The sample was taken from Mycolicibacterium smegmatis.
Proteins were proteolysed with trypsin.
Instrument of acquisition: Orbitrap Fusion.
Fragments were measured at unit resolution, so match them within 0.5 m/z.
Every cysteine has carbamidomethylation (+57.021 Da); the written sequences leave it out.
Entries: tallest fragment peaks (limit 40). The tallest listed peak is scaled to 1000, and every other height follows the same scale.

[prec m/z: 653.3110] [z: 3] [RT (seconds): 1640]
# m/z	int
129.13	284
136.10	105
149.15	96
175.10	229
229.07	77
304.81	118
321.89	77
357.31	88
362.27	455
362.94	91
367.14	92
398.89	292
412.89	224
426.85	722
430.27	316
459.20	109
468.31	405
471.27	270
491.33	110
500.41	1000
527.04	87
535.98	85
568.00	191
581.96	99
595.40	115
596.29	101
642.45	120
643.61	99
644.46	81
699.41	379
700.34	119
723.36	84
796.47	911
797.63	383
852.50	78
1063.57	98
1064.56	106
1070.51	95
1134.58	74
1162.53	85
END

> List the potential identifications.
RGSVAHDEM(+15.99)YPGPDGVVR
Match probability: 99%

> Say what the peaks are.
a1 = 129.13, immonium Y = 136.10, y1 = 175.10, b6^2+ = 304.81, y6^2+ = 321.89, b7^2+ = 362.27, y8^2+ = 398.89, b8^2+ = 426.85, y4 = 430.27, b5 = 471.27, b9-H2O^2+ = 491.33, b9^2+ = 500.41, b10^2+ = 581.96, b17^3+ or y17-H2O^3+ = 595.40, y6 = 642.45, y7 = 699.41, y7 isotope = 700.34, b7 = 723.36, y8 = 796.47, y8 isotope = 797.63, b8 = 852.50, a10 = 1134.58, b10 = 1162.53

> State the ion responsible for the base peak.
Assignment for m/z 500.41: b9^2+, i.e. the first 9 residues (RGSVAHDEM), charge 2+.

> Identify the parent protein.
Chorismate synthase (aroC, A0QWQ9), residues 272 to 289.

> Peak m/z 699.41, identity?
m/z 699.41 is identified as y7, representing the last 7 residues (GPDGVVR), charge 1+.

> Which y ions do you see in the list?
y1, y4, y6, y7 and y8.